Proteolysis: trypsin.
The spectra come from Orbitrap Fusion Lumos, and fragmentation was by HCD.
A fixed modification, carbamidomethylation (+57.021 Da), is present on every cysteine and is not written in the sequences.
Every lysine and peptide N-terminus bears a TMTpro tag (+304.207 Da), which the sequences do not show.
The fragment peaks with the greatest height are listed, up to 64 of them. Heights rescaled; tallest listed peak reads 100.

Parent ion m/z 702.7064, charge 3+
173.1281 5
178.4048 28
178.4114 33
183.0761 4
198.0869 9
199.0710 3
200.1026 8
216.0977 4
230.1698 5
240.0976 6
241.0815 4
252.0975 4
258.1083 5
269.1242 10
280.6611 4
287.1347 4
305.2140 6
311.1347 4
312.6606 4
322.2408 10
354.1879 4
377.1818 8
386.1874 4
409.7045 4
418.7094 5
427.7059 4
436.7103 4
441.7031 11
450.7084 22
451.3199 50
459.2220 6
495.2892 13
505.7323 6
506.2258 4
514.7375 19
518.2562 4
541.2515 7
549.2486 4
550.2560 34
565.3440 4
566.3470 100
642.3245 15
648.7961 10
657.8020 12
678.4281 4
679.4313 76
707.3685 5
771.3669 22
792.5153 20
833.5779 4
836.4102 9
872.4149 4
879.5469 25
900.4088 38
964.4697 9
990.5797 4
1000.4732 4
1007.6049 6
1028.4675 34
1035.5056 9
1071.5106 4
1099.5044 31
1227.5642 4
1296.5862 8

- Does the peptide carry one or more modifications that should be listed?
  Yes, it carries oxidation to kynurenine on W1 and oxidation on M2.

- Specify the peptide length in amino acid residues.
  A total of 12 residues.

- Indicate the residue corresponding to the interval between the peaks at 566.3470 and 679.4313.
  A residue mass of 113.0841, that of leucine or isoleucine (L/I), matches the observed gap of 113.0843.

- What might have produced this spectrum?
  W[Trp->Kynurenin]M[Oxidation]EEQAQSLIDK
How sure: probable, 90%

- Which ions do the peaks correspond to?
  y2 (566.3470) | y3 (679.4313) | y1 (451.3199) | b4 (900.4088) | b5 (1028.4675) | b6 (1099.5044) | y5 (879.5469) | b3 (771.3669) | y4 (792.5153) | b2 (642.3245) | b1 (495.2892) | int. AQS-18 (269.1242) | b5-64 (964.4697) | b4-64 (836.4102) | int. QS-18 (198.0869) | b6-64 (1035.5056) | b8-18 (1296.5862) | int. QA (200.1026) | int. EQ-18 (240.0976) | y6 (1007.6049) | cleaved tag (305.2140) | int. EQ (258.1083) | b3-64 (707.3685) | int. QS (216.0977) | b7 (1227.5642) | int. AQS (287.1347) | a5 (1000.4732) | a6 (1071.5106) | a4 (872.4149) | y6-17 (990.5797)

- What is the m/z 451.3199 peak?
  The annotation at m/z 451.3199 is y1, which stands for the last residue (K), charge 1+.

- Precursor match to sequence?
  Calculated m/z: 702.7059; error: +0.6 ppm.